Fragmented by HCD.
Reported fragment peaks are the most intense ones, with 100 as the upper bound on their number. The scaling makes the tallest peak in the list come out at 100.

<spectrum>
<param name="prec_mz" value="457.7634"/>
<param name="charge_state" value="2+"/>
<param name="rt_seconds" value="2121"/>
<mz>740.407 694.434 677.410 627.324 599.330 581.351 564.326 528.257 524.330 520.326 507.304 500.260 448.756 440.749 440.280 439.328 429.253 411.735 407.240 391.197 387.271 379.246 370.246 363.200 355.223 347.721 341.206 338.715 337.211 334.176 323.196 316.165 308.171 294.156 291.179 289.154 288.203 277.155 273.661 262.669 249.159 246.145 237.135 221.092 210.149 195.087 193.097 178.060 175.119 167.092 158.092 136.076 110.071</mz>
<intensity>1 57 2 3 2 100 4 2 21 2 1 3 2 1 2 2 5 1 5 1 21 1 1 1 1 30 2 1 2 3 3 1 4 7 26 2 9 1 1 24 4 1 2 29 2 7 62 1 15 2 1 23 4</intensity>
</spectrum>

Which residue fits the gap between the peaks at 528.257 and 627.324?
The separation is 99.067, consistent with valine (V) at residue mass 99.068.

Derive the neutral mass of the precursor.
Taking the proton mass 1.00728 off the m/z and then multiplying by 2 gives 913.512 Da.

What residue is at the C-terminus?
Arginine (R).

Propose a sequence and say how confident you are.
* GYLGHVIR (99%)

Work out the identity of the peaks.
581.351 -> y5; 193.097 -> a2; 694.434 -> y6; 347.721 -> y6^2; 221.092 -> b2; 291.179 -> y5^2; 262.669 -> y4^2; 136.076 -> imm Y; 387.271 -> y3; 524.330 -> y4; 175.119 -> y1; 288.203 -> y2; 195.087 -> int(GH); 294.156 -> int(GHV); 429.253 -> y7^2; 407.240 -> int(LGHV); 308.171 -> int(LGH); 110.071 -> imm H; 249.159 -> int(YL-CO); 564.326 -> y5-NH3; 334.176 -> b3; 500.260 -> a5; 627.324 -> b6; 528.257 -> b5; 677.410 -> y6-NH3; 599.330 -> a6; 237.135 -> int(HV); 167.092 -> int(GH-CO); 448.756 -> precursor-H2O^2; 507.304 -> y4-NH3; 277.155 -> int(YL); 370.246 -> y3-NH3; 391.197 -> b4; 740.407 -> b7; 316.165 -> b3-H2O; 158.092 -> y1-NH3; 363.200 -> a4

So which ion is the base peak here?
It is y5 at m/z 581.351: the last 5 residues (GHVIR), charge 1+.